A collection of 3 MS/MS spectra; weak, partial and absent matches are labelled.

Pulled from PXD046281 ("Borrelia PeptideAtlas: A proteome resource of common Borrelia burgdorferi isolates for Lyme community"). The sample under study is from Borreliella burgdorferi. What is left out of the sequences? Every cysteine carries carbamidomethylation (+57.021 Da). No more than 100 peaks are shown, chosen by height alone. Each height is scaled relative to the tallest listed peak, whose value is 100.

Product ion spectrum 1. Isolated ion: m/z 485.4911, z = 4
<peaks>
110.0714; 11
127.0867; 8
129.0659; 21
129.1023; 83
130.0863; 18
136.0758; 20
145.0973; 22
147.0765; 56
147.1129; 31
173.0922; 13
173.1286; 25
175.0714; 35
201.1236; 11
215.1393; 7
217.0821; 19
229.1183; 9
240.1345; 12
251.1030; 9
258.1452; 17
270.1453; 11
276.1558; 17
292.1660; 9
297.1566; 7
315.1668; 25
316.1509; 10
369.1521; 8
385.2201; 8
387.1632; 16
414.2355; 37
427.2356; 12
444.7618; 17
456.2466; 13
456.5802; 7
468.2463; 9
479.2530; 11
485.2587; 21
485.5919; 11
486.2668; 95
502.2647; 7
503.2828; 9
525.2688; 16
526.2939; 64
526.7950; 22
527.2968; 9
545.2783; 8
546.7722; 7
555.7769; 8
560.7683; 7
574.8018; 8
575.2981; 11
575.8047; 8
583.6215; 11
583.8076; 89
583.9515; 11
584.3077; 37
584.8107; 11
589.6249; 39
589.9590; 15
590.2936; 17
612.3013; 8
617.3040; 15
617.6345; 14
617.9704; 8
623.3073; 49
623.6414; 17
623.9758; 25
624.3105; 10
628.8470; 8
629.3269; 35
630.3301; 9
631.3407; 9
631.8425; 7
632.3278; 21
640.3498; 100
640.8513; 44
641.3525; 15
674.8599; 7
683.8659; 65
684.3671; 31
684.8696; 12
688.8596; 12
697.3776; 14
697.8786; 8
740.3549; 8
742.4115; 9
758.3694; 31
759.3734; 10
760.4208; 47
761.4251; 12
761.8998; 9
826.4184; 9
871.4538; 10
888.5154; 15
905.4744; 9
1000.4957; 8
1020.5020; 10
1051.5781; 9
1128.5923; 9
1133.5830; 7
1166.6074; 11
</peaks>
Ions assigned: no ion series assigned
Assignment: unknown
Observed mass: 1937.935 Da

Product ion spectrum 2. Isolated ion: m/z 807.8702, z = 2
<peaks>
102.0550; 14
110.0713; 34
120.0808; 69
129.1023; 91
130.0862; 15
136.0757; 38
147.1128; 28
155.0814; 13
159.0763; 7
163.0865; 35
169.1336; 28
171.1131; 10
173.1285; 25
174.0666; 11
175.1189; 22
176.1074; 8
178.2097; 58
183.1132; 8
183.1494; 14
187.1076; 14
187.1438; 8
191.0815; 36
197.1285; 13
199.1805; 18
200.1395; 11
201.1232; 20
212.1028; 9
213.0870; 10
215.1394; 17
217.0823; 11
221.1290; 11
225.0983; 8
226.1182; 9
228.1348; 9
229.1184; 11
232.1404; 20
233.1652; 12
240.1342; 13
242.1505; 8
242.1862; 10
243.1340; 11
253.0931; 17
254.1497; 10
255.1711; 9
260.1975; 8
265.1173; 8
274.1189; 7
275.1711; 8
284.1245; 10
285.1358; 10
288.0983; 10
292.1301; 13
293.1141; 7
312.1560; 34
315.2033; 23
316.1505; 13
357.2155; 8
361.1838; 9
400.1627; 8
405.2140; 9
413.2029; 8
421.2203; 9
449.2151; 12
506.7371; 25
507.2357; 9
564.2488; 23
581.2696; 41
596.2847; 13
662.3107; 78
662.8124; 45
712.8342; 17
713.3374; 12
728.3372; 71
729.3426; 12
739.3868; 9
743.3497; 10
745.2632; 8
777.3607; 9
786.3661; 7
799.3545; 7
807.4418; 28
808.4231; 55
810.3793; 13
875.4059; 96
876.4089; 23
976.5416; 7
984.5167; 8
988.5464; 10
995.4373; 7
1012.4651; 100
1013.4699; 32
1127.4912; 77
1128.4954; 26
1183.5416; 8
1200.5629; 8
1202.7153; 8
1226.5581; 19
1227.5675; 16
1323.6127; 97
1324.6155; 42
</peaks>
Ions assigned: imm(E) at 102.0550, imm(H) at 110.0713, imm(F) at 120.0808, imm(Y) at 136.0757, int PV-CO at 169.1336, y1 at 175.1189, int PV at 197.1285, int DH-CO at 225.0983, y2 at 232.1404, int DH at 253.0931, int YE-CO at 265.1173, int HF at 285.1358, int YE at 293.1141, int PVD at 312.1560, y3 at 361.1838, int DHF at 400.1627, int TPVD at 413.2029, int PVDH at 449.2151, y8^2 at 506.7371, y8^2+i at 507.2357, y9^2 at 564.2488, y5 at 581.2696, int PVDHF at 596.2847, y11^2 at 662.3107, y11^2+i at 662.8124, y12^2 at 712.8342, y12^2+i at 713.3374, y6 at 728.3372, y6+i at 729.3426, int PVDHFF at 743.3497, y7 at 875.4059, y7+i at 876.4089, y8-NH3 at 995.4373, y8 at 1012.4651, y8+i at 1013.4699, y9 at 1127.4912, y9+i at 1128.4954, y10 at 1226.5581, y10+i at 1227.5675, y11 at 1323.6127, y11+i at 1324.6155
Assignment: [+42.0106]-FTPVDHFFGYEGR isolated at M+1
Confidence: 99%
Competing matches: none
Chemical formula: C77H100N18O21
Observed mass: 1613.726 Da (M+1 peak)

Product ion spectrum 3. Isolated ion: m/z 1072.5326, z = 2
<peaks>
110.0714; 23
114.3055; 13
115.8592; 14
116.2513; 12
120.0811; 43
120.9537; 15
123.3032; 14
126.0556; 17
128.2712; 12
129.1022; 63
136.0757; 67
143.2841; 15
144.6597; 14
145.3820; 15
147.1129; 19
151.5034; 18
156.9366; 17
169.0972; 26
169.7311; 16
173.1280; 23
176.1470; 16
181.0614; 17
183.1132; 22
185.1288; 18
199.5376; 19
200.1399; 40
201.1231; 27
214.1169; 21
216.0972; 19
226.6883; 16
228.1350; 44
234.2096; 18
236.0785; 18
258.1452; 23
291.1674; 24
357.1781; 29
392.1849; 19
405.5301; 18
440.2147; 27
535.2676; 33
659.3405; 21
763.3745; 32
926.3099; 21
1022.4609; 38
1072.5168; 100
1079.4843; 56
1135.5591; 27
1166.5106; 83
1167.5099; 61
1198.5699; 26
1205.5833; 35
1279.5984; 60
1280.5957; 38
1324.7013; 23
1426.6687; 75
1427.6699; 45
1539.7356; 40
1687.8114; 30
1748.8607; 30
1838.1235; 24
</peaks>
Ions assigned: imm(F) at 120.0811, a2 at 200.1399, b2 at 228.1350, int LSG at 258.1452, b3 at 357.1781, b4-H2O at 440.2147, y4 at 535.2676, y6 at 763.3745, y9 at 1022.4609, precursor^2 at 1072.5168, y10 at 1079.4843, y11 at 1166.5106, y11+i at 1167.5099, y12 at 1279.5984, y12+i at 1280.5957, y13 at 1426.6687, y13+i at 1427.6699
Assignment: NIETFLFLSGSGDLDVTCR
Confidence: 90%
Competing matches: none
Chemical formula: C93H146N24O32S
Mass error: +11.7 ppm
Observed mass: 2143.051 Da